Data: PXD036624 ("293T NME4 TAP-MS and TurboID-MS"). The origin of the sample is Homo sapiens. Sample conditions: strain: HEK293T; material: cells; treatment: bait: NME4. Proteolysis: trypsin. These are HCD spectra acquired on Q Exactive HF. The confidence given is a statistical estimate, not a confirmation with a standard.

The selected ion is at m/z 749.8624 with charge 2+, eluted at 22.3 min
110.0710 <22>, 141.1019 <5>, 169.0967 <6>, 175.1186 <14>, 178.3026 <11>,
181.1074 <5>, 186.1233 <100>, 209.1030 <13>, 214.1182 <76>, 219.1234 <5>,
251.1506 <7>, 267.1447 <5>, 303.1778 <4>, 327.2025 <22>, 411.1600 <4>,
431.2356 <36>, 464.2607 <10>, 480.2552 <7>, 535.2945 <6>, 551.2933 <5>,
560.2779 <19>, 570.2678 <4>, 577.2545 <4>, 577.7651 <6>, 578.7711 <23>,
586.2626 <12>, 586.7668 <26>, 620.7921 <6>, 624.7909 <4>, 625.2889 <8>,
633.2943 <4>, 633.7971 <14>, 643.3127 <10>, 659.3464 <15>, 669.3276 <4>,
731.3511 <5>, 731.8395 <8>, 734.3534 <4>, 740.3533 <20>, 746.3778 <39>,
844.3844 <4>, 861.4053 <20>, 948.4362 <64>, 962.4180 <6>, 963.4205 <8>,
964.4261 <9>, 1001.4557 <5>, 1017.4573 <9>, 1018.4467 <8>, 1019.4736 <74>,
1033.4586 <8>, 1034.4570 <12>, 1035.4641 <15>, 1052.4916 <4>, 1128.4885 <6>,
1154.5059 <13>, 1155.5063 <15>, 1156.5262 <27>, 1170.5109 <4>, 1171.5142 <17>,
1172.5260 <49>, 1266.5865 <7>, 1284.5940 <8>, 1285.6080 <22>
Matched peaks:
186.1233,a2
214.1182,b2
1019.4736,y10
948.4362,y9
1172.5260,y11
746.3778,y7
431.2356,y4
586.7668,y11++
327.2025,b3
110.0710,imm(H)
1285.6080,y12
861.4053,y8
560.2779,y5
659.3464,y6
1155.5063,y11-NH3
175.1186,y1
643.3127,y12++
480.2552,b4
577.7651,y11-H2O++
551.2933,b5
267.1447,internal IH[Oxidation]
1001.4557,y10-H2O
844.3844,y8-NH3
303.1778,y2
Suggested sequence: NVIH[Oxidation]ASDSVEGAQR
Assignment confidence: 75%
Other contenders: anything else (25%)
Neutral mass: 1497.710 Da